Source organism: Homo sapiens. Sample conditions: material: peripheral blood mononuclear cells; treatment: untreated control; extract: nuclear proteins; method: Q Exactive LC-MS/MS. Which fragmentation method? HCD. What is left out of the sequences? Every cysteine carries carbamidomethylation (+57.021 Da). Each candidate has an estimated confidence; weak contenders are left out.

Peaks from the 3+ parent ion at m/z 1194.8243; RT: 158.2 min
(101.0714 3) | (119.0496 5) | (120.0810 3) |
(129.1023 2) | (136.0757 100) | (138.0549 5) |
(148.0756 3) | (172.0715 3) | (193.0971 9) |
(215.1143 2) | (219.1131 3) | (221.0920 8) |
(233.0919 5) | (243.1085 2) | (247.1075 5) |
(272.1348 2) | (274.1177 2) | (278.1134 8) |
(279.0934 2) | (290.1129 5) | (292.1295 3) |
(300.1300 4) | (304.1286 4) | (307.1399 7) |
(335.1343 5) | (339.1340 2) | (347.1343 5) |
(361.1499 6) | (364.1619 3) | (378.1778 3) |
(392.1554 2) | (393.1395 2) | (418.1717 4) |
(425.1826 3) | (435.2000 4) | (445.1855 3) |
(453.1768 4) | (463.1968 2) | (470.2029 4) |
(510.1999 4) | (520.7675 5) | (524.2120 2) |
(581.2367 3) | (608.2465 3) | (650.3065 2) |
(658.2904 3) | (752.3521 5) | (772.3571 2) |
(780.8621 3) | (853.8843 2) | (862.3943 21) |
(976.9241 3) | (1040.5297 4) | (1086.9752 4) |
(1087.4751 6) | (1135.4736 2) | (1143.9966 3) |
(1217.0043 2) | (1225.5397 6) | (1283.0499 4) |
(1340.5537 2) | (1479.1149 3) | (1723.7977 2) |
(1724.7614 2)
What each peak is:
mz,ion
101.0714,a2
120.0810,immonium F
136.0757,immonium Y
172.0715,int. NG
193.0971,int. YG-CO
221.0920,int. YG
272.1348,int. DR
274.1177,b3-H2O
278.1134,y2-H2O
279.0934,y2-NH3
292.1295,b3
335.1343,int. YNG
393.1395,int. DYN
425.1826,int. GYGF
435.2000,a6
445.1855,b6-H2O
463.1968,b6
520.7675,y8++
608.2465,b7-H2O
650.3065,y11++
752.3521,y13++
853.8843,y15-NH3++
862.3943,y15++
976.9241,y17++
1040.5297,y8
1086.9752,y19++
1087.4751,y19++ isotope
1135.4736,y20-NH3++
1143.9966,y20++
1217.0043,y21-NH3++
1225.5397,y21++
1283.0499,y22++
1340.5537,y23++
1479.1149,y26++
1723.7977,y15
Best candidate: GAYGGGYGGYDDYNGYNDGYGFGSDRFGRDLNY (confidence 90%)
Molecular formula: C159H204N42O55
Precursor mass error: +1.5 ppm
Matched intensity: 70%
Taxon: Homo sapiens